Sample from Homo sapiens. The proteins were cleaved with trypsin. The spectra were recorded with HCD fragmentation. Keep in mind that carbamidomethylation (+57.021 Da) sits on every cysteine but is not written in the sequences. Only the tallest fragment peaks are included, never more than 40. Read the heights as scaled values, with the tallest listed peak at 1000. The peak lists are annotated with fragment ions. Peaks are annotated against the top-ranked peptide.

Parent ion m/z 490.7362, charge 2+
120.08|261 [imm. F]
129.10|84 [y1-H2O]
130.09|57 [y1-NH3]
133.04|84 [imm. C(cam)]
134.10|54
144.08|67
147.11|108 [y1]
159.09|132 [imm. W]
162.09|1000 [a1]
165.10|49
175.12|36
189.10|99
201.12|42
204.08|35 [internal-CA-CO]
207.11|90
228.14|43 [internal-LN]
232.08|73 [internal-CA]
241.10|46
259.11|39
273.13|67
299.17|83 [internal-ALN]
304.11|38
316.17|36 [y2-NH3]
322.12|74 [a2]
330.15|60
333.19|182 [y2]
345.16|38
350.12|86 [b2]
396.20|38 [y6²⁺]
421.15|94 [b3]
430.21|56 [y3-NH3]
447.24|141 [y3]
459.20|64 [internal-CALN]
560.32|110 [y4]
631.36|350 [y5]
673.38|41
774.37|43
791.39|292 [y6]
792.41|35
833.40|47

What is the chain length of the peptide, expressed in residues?
Residue count: 7.

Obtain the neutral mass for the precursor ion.
The neutral mass is 979.458 Da, from (m/z − 1.00728) × 2.

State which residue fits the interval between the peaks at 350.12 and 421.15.
Spacing 71.03 -> alanine (A), residue mass 71.04.

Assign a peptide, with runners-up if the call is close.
{"(ac)-FCALNWK": "99%"}

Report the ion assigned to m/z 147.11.
That's y1 at m/z 147.11, in other words the last residue (K), charge 1+.

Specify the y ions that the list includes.
y1, y2, y3, y4, y5 and y6.

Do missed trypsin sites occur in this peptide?
Missed sites: 0.

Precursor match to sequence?
Since the calculated m/z is 490.7366, the error works out to -0.7 ppm.